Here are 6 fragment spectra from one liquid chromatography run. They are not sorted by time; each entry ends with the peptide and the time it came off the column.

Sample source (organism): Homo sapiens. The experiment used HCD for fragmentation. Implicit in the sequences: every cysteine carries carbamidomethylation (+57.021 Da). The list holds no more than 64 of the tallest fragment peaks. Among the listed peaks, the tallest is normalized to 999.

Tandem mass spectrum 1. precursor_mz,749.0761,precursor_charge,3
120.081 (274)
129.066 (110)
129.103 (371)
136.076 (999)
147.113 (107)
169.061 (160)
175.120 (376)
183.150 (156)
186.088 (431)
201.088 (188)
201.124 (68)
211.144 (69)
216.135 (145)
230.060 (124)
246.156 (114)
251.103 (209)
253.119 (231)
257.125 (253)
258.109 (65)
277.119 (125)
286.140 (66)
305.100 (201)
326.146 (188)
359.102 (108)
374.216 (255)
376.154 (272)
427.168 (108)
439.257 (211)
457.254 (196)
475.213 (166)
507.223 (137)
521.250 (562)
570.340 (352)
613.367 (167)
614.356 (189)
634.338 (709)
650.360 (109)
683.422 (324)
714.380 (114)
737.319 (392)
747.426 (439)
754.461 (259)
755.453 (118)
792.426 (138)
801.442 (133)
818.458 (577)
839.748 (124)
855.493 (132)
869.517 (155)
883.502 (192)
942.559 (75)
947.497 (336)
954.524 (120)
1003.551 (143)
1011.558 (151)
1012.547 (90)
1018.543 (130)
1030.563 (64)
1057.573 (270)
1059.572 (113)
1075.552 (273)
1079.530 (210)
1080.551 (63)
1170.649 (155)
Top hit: GQAFSKPILDLGAEALIM(+15.99)QAR
Reliability: confident, 99%
Ions assigned: 634.34 -> y5, 818.46 -> y7, 521.25 -> y4, 747.43 -> y6, 186.09 -> b2, 175.12 -> y1, 570.34 -> y5-64, 947.50 -> y8, 683.42 -> y6-64, 120.08 -> imm(F), 1075.55 -> y10, 1057.57 -> b10, 754.46 -> y7-64, 374.22 -> y3, 257.13 -> b3, 439.26 -> int. PILD, 457.25 -> y4-64, 883.50 -> y8-64, 201.09 -> int. AE, 169.06 -> b2-17, 183.15 -> int. PI-28, 1170.65 -> b11, 1011.56 -> y10-64, 216.14 -> int. SK, 801.44 -> y7-17, 1018.54 -> y9, 246.16 -> y2, 714.38 -> b14(2+), 129.07 -> int. GA, 942.56 -> b9, 211.14 -> int. PI, 286.14 -> int. DLG, 258.11 -> int. GAE, 1030.56 -> y19(2+)
RT (min): 55.7

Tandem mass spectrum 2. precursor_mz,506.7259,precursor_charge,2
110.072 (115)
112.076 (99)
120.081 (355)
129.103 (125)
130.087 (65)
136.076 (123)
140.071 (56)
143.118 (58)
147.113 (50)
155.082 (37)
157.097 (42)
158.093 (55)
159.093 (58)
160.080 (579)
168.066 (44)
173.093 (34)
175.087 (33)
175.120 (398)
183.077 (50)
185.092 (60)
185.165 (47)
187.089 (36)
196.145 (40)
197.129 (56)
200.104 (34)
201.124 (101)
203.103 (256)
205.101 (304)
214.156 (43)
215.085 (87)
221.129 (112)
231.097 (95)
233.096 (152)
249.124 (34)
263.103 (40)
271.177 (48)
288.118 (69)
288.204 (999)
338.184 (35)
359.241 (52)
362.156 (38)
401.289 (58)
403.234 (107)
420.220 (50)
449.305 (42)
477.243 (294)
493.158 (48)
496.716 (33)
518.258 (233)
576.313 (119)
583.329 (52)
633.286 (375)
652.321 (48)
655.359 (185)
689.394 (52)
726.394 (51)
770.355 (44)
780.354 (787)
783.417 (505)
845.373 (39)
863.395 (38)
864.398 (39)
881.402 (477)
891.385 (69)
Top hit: MTFDDDIR
Reliability: confident, 99%
Ions assigned: 288.20 -> y2, 780.35 -> y6, 881.40 -> y7, 175.12 -> y1, 633.29 -> y5, 120.08 -> imm(F), 205.10 -> a2, 518.26 -> y4, 233.10 -> b2, 221.13 -> int. TF-28, 403.23 -> y3, 215.09 -> b2-18, 158.09 -> y1-17, 271.18 -> y2-17, 493.16 -> int. FDDD, 263.10 -> int. FD, 864.40 -> y7-18 M+1, 362.16 -> b3-18, 863.40 -> y7-18, 249.12 -> int. TF
RT (min): 38.5

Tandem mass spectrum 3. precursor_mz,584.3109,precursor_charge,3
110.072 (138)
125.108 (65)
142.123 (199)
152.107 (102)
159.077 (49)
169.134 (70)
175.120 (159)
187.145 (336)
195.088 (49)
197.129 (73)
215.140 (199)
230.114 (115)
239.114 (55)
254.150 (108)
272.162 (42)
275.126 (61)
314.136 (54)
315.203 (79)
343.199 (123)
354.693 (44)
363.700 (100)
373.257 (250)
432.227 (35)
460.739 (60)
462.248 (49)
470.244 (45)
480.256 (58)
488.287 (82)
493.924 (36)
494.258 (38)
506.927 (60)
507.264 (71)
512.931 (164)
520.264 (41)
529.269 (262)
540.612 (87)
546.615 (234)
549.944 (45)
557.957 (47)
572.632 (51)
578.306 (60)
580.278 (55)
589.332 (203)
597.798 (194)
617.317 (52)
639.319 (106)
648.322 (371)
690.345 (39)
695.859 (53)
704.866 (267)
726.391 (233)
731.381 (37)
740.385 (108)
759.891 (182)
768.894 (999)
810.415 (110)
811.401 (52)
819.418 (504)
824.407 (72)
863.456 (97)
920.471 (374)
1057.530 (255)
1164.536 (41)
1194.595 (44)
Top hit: LTGAITHHGHHTDVVR
Reliability: confident, 99%
Ions assigned: 768.89 -> y14(2+), 819.42 -> y15(2+), 920.47 -> y8, 648.32 -> y11(2+), 187.15 -> a2, 704.87 -> y12(2+), 529.27 -> y9(2+), 1057.53 -> y9, 373.26 -> y3, 546.62 -> y15(3+), 726.39 -> y6, 589.33 -> y5, 215.14 -> b2, 597.80 -> y10(2+), 759.89 -> y14-18(2+), 512.93 -> y14(3+), 175.12 -> y1, 110.07 -> imm(H), 343.20 -> b4, 230.11 -> int. TGA, 810.42 -> y15-18(2+), 254.15 -> b3-18, 740.39 -> y13(2+), 639.32 -> y11-18(2+), 363.70 -> y6(2+), 863.46 -> y7, 488.29 -> y4, 315.20 -> a4, 197.13 -> b2-18, 275.13 -> int. HH, 578.31 -> precursor-18(3+), 460.74 -> y8(2+), 239.11 -> int. TH, 695.86 -> y12-18(2+), 195.09 -> int. HG, 159.08 -> int. TG, 354.69 -> y6-18(2+), 1194.60 -> y10, 272.16 -> b3, 520.26 -> y9-18(2+), 494.26 -> y13(3+) M+1, 731.38 -> y13-18(2+), 493.92 -> y13(3+), 432.23 -> y7(2+)
RT (min): 45.8

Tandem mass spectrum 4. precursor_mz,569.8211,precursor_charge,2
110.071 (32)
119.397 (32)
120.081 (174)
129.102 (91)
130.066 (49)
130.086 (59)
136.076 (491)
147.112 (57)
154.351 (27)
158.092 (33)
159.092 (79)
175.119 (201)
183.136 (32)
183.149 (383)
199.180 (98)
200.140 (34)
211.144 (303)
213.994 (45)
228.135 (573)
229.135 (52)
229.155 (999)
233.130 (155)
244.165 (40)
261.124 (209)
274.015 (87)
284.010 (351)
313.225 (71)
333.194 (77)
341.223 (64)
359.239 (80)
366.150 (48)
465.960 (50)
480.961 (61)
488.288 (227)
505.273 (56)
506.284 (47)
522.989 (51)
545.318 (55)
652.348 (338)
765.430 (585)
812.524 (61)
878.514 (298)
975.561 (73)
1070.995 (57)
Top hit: YPIIFTAWK
Reliability: confident, 99%
Ions assigned: 765.43 -> y6, 136.08 -> imm(Y), 183.15 -> int. PI-28, 652.35 -> y5, 211.14 -> int. PI, 878.51 -> y7, 488.29 -> y8(2+), 261.12 -> b2, 120.08 -> imm(F), 233.13 -> a2, 129.10 -> y1-18, 159.09 -> imm(W), 333.19 -> y2, 975.56 -> y8, 130.09 -> y1-17, 147.11 -> y1, 505.27 -> y4
RT (min): 59.3

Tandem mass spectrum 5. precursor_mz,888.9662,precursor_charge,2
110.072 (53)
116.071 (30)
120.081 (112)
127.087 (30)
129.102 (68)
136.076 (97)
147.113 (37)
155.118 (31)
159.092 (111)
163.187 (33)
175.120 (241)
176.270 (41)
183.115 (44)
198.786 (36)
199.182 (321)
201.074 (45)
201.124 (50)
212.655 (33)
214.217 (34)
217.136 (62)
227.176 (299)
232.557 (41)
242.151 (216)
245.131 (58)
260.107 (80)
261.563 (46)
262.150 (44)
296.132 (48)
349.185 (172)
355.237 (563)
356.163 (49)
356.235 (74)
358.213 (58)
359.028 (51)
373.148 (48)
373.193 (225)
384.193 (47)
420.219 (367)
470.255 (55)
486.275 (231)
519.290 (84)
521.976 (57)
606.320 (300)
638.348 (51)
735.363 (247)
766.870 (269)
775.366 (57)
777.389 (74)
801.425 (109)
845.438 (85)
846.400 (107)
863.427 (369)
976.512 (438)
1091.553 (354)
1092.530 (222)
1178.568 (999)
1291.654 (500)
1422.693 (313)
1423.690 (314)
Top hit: ILQMLSDLQESVASSR
Reliability: confident, 99%
Ions assigned: 1178.57 -> y11, 355.24 -> b3, 1291.65 -> y12, 976.51 -> y9, 863.43 -> y8, 420.22 -> y4, 1091.55 -> y10, 199.18 -> a2, 1423.69 -> y13 M+1, 1422.69 -> y13, 606.32 -> y6, 227.18 -> b2, 766.87 -> y14-18(2+), 735.36 -> y7, 175.12 -> y1, 486.28 -> b4, 373.19 -> int. LQM, 242.15 -> int. LQ, 349.19 -> y3, 801.43 -> b7, 846.40 -> y8-17, 519.29 -> y5, 260.11 -> int. QM, 217.14 -> int. ML-28, 245.13 -> int. ML, 201.12 -> int. LS, 262.15 -> y2, 183.12 -> int. LS-18
RT (min): 55.9

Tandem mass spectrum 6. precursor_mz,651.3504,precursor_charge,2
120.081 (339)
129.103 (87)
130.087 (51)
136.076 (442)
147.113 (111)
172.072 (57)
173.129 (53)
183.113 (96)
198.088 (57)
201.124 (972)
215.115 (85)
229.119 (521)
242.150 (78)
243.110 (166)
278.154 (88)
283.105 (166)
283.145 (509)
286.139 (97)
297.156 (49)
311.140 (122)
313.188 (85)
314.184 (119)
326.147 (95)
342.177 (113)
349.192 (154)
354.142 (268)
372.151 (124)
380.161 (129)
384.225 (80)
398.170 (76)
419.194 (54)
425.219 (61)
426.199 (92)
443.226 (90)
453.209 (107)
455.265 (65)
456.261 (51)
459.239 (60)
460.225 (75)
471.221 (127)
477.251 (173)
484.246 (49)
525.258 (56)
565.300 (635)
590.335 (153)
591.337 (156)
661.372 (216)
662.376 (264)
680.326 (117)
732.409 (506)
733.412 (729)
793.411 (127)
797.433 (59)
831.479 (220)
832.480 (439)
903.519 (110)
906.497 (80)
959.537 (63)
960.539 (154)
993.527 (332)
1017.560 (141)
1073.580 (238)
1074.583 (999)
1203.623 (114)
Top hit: VEGGGAVAALQAMK
Reliability: confident, 99%
Ions assigned: 201.12 -> a2, 229.12 -> b2, 732.41 -> y7, 1073.58 -> y12, 831.48 -> y8, 661.37 -> y6, 477.25 -> y4, 243.11 -> int. GGGA, 349.19 -> y3, 590.34 -> y5, 471.22 -> b6, 147.11 -> y1, 453.21 -> b6-18, 286.14 -> b3, 443.23 -> a6, 278.15 -> y2, 129.10 -> y1-18, 313.19 -> int. ALQ, 384.23 -> int. AALQ, 242.15 -> int. AVA, 460.23 -> y4-17, 959.54 -> y10, 459.24 -> y4-18, 172.07 -> int. GGG, 130.09 -> y1-17
RT (min): 48.1